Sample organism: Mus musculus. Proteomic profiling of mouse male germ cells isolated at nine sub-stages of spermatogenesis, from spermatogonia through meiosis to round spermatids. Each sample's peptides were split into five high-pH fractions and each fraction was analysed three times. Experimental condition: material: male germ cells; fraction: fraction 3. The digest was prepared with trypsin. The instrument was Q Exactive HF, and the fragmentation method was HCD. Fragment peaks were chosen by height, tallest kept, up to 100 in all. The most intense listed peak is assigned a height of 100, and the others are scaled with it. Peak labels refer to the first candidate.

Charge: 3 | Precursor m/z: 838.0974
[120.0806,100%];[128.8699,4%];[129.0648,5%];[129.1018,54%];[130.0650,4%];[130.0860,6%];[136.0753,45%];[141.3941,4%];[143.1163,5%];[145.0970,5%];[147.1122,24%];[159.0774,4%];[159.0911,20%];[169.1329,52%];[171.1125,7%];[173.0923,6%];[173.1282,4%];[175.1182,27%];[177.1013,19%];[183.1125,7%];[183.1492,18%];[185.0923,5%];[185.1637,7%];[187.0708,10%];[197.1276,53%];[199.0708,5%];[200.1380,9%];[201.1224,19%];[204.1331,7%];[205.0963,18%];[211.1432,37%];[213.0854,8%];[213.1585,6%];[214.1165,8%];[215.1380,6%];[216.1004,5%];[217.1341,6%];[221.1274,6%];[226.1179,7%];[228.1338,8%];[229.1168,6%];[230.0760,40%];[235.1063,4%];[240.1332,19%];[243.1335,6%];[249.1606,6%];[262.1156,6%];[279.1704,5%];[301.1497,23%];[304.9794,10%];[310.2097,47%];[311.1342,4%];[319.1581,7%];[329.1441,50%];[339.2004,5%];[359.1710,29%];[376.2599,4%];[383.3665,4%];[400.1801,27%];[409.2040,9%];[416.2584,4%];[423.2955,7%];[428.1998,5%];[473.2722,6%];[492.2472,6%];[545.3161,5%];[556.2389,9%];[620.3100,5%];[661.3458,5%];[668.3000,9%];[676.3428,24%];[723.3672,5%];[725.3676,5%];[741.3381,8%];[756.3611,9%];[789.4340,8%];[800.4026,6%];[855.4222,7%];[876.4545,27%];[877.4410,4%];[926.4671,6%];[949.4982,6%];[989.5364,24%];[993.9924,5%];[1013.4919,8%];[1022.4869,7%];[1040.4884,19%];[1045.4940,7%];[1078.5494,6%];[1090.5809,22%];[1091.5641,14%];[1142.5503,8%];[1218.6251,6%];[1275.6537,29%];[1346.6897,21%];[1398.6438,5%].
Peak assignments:
mz,ion
147.1122,y1
409.2040,y3
556.2389,y4
756.3611,y6
855.4222,y7
926.4671,y8
1013.4919,y9
1142.5503,y10
1045.4940,y18++
800.4026,y21+++
211.1432,b2
310.2097,b3
423.2955,b4
129.1018,y1-H2O
130.0860,y1-NH3
319.1581,y5-H2O++
949.4982,y9-CH4SO
183.1492,a2
473.2722,int(PVLY)
120.0806,immonium F
136.0753,immonium Y
Top hit: IPVLYGEVEKLEESAVTVM(+15.99)FDK (near certain)
PTMs: oxidation on M19
Elemental formula: C114H182N24O37S
Precursor error: -4.6 ppm
Matched intensity: 32%
Bond coverage: 12 of 21
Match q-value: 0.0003
Taxon: Mus musculus
Measured neutral mass: 2511.270 Da
Residues whose order the peaks leave open: Y5-E12, T17-V18, F20-D21